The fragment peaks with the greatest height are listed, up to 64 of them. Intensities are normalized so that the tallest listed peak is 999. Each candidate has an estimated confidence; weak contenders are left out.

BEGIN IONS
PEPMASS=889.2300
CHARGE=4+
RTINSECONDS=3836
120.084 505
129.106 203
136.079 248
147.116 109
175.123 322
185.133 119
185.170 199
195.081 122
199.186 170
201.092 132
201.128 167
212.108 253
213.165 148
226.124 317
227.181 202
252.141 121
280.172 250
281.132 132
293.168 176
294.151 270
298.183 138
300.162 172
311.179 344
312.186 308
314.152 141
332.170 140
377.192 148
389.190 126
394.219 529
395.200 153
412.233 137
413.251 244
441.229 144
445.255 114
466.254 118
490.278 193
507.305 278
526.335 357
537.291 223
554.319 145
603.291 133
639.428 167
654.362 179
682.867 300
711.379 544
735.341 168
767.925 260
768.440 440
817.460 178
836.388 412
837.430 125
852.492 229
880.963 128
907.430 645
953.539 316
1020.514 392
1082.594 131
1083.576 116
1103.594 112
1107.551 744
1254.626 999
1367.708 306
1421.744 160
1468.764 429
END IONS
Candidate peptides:
- (carb)-LGRVGQDPVLRQVEGKNPVTIFSLATNEMWR	low, 45%
Observed mass: 3552.891 Da
Assignments: 412.23 b11+++; 654.36 b6+; 836.39 y6+

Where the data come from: Organism(s): Homo sapiens. Fragmentation = HCD.